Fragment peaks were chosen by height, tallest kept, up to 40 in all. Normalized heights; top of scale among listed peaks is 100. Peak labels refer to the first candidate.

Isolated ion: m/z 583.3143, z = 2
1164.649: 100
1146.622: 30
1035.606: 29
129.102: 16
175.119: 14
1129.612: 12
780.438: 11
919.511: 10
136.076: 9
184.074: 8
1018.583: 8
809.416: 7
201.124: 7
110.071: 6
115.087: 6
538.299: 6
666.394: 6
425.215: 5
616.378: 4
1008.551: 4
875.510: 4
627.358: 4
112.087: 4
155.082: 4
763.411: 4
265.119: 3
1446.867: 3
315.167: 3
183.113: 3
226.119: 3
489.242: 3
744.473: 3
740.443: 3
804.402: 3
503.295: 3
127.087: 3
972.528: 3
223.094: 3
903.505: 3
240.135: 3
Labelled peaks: y_1 175.12; y_4 503.30; y_5 616.38; y_6 744.47; y_8-H2O 1018.58; a_2 265.12; immonium R-NH3 112.09; immonium Y 136.08
Candidates, best first:
1) EYEKLAEKR | fairly high, 90%
Monoisotopic mass: 1164.6139 Da; Mass error: +0.1 ppm; Share of listed intensity explained: 13%; Backbone bonds with an ion: 4 of 8; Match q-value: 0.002; Taxon: Homo sapiens; Neutral mass: 1164.614 Da
Apparently also in the isolation window: EVRNKIYSR [z=2] - y_3 425.22; y_4 538.30; b_5 627.36; y_5 666.39; b_6 740.44; y_6 780.44; b_7 903.51; y_8 1035.61

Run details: Taxonomy: Homo sapiens. Experimental condition: material: lung tumor tissue; clinical group: non-small cell lung carcinoma; extract: MHC class I immunoprecipitation (W6/32), eluted peptides. Enzyme: none (no digestion step). For these measurements the instrument was orbitrap.